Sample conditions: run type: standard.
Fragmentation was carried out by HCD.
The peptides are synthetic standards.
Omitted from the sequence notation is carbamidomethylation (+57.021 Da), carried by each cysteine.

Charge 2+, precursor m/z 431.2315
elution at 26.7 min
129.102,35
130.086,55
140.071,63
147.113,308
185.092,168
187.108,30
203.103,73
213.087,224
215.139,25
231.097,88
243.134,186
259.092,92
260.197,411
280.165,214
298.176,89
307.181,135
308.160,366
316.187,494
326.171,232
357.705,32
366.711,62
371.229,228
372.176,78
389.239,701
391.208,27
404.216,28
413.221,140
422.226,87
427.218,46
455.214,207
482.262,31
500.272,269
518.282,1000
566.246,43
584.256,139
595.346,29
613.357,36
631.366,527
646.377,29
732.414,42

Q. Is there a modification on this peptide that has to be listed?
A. No, none to report.

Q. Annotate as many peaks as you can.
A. 147.113 -> y1 +K, 260.197 -> y2 +L, 389.239 -> y3 +E, 518.282 -> y4 +E, 631.366 -> y5 +L, 316.187 -> y5++, 732.414 -> y6 +T, 366.711 -> y6++, 231.097 -> b2 +ET, 129.102 -> y1-H2O, 130.086 -> y1-NH3, 371.229 -> y3-H2O, 500.272 -> y4-H2O, 613.357 -> y5-H2O, 307.181 -> y5-H2O++, 357.705 -> y6-H2O++, 213.087 -> b2-H2O, 326.171 -> b3-H2O, 455.214 -> b4-H2O, 584.256 -> b5-H2O, 203.103 -> a2, 422.226 -> parent-H2O++, 215.139 -> internal TL, 243.134 -> internal LE, 259.092 -> internal EE, 372.176 -> internal LEE

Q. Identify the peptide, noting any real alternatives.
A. ETLEELK
Certainty: high

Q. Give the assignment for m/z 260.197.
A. Identity of m/z 260.197: y2 - the last 2 residues (LK), charge 1+.

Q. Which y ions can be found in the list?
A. y1, y2, y3, y4, y5 and y6.

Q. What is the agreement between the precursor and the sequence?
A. Taking 431.2318 as the calculated m/z, the error equals -0.8 ppm.

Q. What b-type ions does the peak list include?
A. b2.